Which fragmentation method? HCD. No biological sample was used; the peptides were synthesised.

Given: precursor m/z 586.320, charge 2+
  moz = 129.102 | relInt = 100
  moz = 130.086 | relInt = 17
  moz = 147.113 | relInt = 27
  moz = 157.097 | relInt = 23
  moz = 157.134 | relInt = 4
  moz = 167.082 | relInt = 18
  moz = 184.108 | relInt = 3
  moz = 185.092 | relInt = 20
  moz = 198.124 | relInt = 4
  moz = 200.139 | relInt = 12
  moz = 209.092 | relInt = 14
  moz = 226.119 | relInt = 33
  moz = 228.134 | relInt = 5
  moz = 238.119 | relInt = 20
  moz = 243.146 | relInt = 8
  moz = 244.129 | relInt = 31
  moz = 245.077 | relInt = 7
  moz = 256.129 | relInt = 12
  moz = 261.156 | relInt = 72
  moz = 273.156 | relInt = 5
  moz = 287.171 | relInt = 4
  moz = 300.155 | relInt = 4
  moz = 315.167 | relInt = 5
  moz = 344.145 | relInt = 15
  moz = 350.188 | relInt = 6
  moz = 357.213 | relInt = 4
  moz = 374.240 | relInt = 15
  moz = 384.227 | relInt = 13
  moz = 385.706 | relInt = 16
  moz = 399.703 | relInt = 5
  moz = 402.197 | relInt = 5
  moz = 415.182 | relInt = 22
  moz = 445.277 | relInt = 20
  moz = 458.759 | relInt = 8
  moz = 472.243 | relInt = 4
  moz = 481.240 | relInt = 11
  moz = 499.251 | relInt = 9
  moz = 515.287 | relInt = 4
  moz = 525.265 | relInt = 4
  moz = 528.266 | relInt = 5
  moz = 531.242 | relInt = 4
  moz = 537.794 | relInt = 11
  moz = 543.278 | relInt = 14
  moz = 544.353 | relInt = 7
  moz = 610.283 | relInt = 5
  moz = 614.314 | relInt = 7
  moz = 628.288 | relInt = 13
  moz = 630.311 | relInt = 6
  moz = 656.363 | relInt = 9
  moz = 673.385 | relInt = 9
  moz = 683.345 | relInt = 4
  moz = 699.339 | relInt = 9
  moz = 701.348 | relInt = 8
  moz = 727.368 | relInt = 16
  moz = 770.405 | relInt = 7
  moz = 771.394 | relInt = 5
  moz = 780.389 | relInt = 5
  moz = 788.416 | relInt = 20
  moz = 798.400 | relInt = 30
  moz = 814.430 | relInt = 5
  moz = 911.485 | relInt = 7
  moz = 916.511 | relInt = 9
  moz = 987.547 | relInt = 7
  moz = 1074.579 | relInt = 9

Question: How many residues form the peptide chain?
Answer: Residue count: 11.

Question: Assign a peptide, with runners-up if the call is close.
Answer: PSAKDEVAINK
Certainty: 0.99
Other contenders: none

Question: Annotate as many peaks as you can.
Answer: y1-H2O (129.102) | y1-NH3 (130.086) | y1 (147.113) | a2 (157.097) | b2-H2O (167.082) | b2 (185.092) | int(AK) (200.139) | a3 (228.134) | b3-H2O (238.119) | y2-H2O (243.146) | y2-NH3 (244.129) | int(DE) (245.077) | b3 (256.129) | y2 (261.156) | int(SAK) (287.171) | int(EVA) (300.155) | int(AKD) (315.167) | int(DEV) (344.145) | y3-NH3 (357.213) | y3 (374.240) | b4 (384.227) | y7-H2O^2+ (385.706) | b8^2+ (399.703) | int(SAKD) (402.197) | int(DEVA) (415.182) | y4 (445.277) | y8^2+ (458.759) | int(KDEV) (472.243) | b5-H2O (481.240) | b5 (499.251) | y10^2+ (537.794) | b6-H2O (610.283) | b6 (628.288) | y6-NH3 (656.363) | y6 (673.385) | b7 (727.368) | y7-H2O (770.405) | y7-NH3 (771.394) | b8-H2O (780.389) | y7 (788.416) | b8 (798.400) | b9 (911.485) | y8 (916.511) | y9 (987.547) | y10 (1074.579)

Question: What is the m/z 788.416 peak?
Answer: m/z 788.416 is y7: the last 7 residues (DEVAINK), charge 1+.

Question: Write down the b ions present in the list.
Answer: b2, b3, b4, b5, b6, b7, b8 and b9.

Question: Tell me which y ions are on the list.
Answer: y1, y2, y3, y4, y6, y7, y8, y9 and y10.